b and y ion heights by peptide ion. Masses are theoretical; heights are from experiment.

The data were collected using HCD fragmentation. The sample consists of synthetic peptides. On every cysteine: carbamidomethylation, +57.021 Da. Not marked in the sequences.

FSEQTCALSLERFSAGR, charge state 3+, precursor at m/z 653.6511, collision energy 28
'906.439','57' y16++
'862.923','58' y15++
'798.402','70' y14++
'734.372','100' y13++
'683.848','59' y12++
'603.833','25' y11++
'568.315','18' y10++
'511.773','23' y9++
'492.209','5' b4
'468.257','5' y8++
'411.714','2' y7++
'364.150','4' b3
'347.193','1' y6++
'235.108','17' b2
'175.119','1' y1

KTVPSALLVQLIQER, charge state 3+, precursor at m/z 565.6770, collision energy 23
'1150.719','7' b11
'1037.635','21' b10
'998.599','5' y8
'909.577','25' b9
'885.515','29' y7
'810.508','90' b8
'786.447','94' y6
'697.424','60' b7
'696.435','1' b13++
'683.906','7' y12++
'658.388','77' y5
'632.405','4' b12++
'584.340','17' b6
'575.863','32' b11++
'556.345','1' y9++
'545.304','100' y4
'519.321','25' b10++
'499.803','6' y8++
'455.292','42' b9++
'443.261','24' y7++
'432.220','49' y3
'405.758','45' b8++
'393.727','19' y6++
'349.216','15' b7++
'329.698','9' y5++
'329.218','13' b3
'304.162','15' y2
'273.156','7' y4++
'175.119','6' y1

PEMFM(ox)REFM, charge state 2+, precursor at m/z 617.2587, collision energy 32
'1136.457','34' y8
'1084.459','3' b8
'1007.415','56' y7
'937.391','6' b7
'876.374','38' y6
'729.306','16' y5
'582.270','12' y4
'542.733','7' b8++
'469.199','14' b7++
'404.678','3' b6++
'358.143','20' b3
'297.127','5' y2
'227.103','100' b2
'150.058','9' y1

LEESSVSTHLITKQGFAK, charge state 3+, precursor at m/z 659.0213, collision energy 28
'1330.748','2' y12
'1142.668','3' y10
'931.486','35' y17++
'892.525','7' y8
'866.965','100' y16++
'802.444','40' y15++
'779.441','8' y7
'758.928','16' y14++
'715.412','9' y13++
'665.878','15' y12++
'649.335','5' b12++
'622.362','3' y11++
'571.838','3' y10++
'550.298','1' y5
'459.209','1' b4
'422.240','3' y4
'372.177','5' b3
'243.134','40' b2
'218.150','2' y2
'147.113','5' y1

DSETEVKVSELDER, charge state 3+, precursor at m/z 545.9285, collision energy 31
'1203.622','3' y10
'975.511','34' y8
'888.431','4' b8
'847.416','66' y7
'760.876','9' y13++
'748.347','84' y6
'717.360','61' y12++
'661.315','27' y5
'652.838','100' y11++
'602.314','18' y10++
'537.793','39' y9++
'532.273','35' y4
'488.259','35' y8++
'419.188','29' y3
'332.109','8' b3
'304.162','85' y2
'266.640','3' y4++
'203.066','37' b2
'175.119','26' y1

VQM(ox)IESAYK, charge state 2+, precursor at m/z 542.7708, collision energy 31
'985.466','9' y8
'857.407','100' y7
'775.365','2' b7
'710.372','54' y6
'597.288','41' y5
'493.237','27' y8++
'488.254','1' b4
'468.245','36' y4
'429.207','3' y7++
'381.213','9' y3
'375.170','17' b3
'355.690','2' y6++
'310.176','19' y2
'228.134','59' b2
'147.113','15' y1

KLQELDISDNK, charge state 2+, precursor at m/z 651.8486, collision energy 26
'1174.595','68' y10
'1156.584','15' b10
'1061.511','63' y9
'1042.542','92' b9
'933.452','39' y8
'927.515','15' b8
'840.483','24' b7
'804.410','26' y7
'727.398','51' b6
'691.326','28' y6
'612.372','20' b5
'587.801','5' y10++
'576.299','52' y5
'499.287','15' b4
'463.215','31' y4
'376.183','11' y3
'370.245','16' b3
'261.156','100' y2
'242.186','20' b2
'147.113','20' y1

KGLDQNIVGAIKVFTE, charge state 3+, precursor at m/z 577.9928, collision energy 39
'1109.631','4' b11
'996.547','5' b10
'963.551','5' y9
'925.510','4' b9
'868.489','3' b8
'864.483','16' y8
'807.461','4' y7
'769.420','52' b7
'742.435','5' b14++
'736.424','7' y6
'656.336','100' b6
'623.340','19' y5
'542.293','24' b5
'495.245','1' y4
'414.235','19' b4
'396.177','3' y3
'385.214','2' b7++
'328.672','8' b6++
'299.208','9' b3
'271.650','2' b5++
'249.108','13' y2
'186.124','2' b2
'148.060','26' y1

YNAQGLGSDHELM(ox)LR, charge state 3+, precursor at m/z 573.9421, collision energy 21
'778.878','22' y14++
'721.856','100' y13++
'704.336','3' b7
'686.338','22' y12++
'647.315','1' b6
'622.309','63' y11++
'593.798','7' y10++
'537.256','19' y9++
'508.745','2' y8++
'477.209','5' b4
'407.716','2' y6++
'349.151','15' b3
'278.114','41' b2

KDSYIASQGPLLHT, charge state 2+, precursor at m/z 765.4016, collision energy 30
'1401.701','12' y13
'1286.674','14' y12
'1273.679','32' b12
'1199.642','6' y11
'1160.595','20' b11
'1036.579','22' y10
'950.458','10' b9
'923.495','60' y9
'893.436','12' b8
'852.457','34' y8
'705.872','26' b13++
'678.346','20' b6
'637.367','32' y6
'607.309','30' b5
'580.801','4' b11++
'580.345','16' y5
'524.259','4' b10++
'494.225','14' b4
'475.733','2' b9++
'370.208','16' y3
'331.161','12' b3
'257.124','100' y2
'244.129','34' b2